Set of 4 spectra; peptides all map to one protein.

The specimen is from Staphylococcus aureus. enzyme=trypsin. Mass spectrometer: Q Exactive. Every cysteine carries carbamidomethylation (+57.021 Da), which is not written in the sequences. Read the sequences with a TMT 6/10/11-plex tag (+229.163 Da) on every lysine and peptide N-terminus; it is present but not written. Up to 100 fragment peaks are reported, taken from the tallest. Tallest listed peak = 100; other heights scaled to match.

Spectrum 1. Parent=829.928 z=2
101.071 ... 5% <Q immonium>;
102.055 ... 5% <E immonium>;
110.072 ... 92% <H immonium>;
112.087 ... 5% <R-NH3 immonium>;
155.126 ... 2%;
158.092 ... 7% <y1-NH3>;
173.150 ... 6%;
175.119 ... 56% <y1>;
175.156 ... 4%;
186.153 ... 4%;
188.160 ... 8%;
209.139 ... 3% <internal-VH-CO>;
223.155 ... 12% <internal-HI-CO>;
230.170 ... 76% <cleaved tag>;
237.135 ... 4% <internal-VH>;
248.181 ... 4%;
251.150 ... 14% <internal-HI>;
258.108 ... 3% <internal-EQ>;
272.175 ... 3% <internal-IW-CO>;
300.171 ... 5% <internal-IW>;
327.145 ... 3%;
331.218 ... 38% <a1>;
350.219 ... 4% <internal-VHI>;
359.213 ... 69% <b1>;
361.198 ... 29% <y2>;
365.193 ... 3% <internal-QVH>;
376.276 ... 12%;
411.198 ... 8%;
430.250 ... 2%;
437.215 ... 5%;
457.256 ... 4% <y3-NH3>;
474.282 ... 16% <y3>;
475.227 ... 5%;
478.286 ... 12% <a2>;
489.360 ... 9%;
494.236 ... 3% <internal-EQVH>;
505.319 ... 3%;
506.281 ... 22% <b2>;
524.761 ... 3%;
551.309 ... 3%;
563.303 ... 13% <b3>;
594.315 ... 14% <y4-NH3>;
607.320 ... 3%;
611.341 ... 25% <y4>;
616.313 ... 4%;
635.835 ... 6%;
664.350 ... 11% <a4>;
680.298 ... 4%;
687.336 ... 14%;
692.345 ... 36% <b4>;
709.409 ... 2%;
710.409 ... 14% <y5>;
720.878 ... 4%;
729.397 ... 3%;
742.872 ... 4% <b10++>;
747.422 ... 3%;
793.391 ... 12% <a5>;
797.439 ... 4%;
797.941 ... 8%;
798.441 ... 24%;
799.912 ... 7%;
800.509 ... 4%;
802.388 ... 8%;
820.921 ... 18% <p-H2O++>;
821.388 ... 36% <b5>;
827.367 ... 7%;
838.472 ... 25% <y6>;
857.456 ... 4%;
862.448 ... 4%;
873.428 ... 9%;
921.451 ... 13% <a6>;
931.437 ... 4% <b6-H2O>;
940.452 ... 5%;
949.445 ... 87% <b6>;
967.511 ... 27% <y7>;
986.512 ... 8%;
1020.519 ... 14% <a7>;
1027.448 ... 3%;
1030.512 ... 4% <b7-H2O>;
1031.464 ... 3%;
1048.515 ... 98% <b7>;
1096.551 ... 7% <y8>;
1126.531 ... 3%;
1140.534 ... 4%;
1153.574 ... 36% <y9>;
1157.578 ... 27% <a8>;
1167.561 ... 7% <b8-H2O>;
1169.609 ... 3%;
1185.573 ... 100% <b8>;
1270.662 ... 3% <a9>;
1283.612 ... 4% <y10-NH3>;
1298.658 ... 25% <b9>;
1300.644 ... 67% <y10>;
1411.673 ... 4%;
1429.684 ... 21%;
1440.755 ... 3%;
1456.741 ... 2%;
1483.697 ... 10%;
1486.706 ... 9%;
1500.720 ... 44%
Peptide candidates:
1. EFGEEQVHIWR: 0.99

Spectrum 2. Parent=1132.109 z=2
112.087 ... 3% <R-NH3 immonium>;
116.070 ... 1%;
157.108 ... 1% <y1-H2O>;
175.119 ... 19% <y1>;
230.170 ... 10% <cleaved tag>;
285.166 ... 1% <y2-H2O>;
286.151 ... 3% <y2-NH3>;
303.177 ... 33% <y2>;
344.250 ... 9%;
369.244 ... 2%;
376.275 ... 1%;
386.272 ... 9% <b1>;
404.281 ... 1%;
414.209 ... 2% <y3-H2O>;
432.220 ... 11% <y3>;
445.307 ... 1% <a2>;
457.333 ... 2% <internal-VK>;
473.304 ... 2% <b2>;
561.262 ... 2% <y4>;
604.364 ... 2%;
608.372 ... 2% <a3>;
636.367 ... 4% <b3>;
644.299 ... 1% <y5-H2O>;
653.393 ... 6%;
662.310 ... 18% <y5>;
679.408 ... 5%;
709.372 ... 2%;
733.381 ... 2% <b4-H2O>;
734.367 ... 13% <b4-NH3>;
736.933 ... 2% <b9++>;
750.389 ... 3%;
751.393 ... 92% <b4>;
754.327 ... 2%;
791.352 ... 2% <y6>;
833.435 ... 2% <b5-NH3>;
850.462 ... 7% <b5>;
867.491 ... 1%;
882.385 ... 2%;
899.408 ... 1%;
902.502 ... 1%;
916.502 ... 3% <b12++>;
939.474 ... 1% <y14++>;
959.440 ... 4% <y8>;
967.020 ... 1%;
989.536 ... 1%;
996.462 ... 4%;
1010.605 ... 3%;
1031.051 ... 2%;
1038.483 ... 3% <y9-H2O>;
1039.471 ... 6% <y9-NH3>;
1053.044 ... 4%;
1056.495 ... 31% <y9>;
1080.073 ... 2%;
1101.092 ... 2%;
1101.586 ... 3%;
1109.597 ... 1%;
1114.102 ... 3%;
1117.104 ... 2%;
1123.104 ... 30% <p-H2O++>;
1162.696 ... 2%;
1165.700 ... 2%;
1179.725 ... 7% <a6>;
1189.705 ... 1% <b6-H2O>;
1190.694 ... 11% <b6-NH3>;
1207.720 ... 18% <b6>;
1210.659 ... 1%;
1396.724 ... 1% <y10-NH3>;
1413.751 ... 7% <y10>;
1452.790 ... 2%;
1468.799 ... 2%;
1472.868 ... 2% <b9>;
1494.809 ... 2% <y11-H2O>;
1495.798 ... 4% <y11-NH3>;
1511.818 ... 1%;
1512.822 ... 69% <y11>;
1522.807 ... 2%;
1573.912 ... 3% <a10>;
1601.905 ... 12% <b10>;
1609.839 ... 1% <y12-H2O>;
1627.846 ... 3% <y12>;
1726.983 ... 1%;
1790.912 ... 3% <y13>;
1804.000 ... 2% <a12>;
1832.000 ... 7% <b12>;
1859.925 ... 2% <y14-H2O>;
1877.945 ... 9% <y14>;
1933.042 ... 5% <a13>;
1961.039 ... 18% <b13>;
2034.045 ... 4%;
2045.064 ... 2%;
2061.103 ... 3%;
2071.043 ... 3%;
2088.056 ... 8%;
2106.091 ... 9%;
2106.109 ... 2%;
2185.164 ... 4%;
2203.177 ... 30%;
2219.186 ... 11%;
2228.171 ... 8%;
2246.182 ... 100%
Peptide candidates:
1. RSYDVKPPAETEEQR: 0.99

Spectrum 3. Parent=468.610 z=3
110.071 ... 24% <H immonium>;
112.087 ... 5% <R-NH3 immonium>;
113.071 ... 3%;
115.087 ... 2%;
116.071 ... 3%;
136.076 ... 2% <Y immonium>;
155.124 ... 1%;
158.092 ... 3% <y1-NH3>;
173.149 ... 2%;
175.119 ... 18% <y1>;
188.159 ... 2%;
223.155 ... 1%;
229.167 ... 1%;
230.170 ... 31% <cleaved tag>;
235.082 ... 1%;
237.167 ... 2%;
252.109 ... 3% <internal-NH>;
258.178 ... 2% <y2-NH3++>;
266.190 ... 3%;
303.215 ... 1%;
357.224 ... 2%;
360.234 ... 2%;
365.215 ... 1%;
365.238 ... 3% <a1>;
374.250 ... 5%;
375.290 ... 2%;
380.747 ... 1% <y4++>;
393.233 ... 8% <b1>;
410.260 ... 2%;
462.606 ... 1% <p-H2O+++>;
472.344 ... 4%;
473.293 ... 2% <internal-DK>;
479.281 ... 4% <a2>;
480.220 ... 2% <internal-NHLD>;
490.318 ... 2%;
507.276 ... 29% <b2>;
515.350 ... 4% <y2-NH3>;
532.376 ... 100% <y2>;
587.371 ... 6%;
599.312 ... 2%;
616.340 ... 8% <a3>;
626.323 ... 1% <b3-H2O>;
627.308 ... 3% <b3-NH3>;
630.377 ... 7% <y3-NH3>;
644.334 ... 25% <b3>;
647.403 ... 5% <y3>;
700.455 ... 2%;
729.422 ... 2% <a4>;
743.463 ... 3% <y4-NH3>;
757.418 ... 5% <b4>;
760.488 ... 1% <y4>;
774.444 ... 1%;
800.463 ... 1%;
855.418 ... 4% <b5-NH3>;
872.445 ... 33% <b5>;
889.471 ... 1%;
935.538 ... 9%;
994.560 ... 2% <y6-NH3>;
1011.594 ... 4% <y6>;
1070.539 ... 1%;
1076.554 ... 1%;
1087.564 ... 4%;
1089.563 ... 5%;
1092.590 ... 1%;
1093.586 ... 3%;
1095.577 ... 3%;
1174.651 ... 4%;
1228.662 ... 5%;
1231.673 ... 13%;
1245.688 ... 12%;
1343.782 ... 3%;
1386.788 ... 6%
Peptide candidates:
1. YNHLDKR: 0.99

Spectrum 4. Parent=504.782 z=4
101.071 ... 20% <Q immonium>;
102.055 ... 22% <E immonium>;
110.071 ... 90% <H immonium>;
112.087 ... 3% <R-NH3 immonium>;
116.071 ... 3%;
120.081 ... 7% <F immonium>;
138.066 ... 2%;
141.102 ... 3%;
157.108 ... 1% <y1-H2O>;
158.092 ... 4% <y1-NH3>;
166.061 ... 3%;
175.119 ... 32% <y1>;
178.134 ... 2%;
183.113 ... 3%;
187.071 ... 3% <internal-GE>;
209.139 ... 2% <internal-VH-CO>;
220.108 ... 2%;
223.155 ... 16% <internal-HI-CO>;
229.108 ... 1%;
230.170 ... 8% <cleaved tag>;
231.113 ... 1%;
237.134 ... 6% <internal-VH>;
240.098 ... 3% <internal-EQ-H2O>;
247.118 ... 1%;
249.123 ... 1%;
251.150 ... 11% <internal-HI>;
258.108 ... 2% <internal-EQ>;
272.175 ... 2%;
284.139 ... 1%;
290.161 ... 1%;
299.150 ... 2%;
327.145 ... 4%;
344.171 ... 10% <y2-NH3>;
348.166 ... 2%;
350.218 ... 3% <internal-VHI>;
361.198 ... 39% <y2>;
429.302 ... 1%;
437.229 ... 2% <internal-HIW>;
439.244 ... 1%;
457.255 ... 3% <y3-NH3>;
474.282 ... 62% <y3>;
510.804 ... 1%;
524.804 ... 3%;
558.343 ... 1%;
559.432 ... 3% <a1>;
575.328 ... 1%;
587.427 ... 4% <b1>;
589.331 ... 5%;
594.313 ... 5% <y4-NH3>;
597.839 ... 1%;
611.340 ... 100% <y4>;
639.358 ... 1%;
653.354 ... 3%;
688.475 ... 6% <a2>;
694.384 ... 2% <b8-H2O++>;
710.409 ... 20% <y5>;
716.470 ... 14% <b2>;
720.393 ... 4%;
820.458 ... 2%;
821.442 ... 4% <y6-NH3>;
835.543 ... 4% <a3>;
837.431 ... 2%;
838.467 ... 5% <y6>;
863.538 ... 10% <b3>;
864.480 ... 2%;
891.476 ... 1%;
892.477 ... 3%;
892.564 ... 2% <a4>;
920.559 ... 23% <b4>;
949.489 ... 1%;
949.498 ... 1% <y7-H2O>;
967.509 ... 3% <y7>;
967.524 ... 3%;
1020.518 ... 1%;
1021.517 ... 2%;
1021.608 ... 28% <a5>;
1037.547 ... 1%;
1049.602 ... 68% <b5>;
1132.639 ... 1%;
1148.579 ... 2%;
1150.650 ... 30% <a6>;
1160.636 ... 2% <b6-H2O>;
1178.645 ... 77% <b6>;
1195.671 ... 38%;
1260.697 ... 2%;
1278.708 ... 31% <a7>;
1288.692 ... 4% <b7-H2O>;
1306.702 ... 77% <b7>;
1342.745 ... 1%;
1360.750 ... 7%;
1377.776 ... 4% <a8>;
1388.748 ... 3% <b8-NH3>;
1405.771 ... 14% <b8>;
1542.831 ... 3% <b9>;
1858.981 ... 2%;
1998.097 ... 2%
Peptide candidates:
1. KEFGEEQVHIWR: 0.99

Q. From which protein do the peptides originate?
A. 2,3-bisphosphoglycerate-dependent phosphoglycerate mutase (gpmA, P65708).

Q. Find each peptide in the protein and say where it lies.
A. KEFGEEQVHIWR (103-114), EFGEEQVHIWR (104-114), RSYDVKPPAETEEQR (115-129), YNHLDKR (138-144).

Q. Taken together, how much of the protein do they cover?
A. The coverage comes to 34 of 228 residues, or 15%.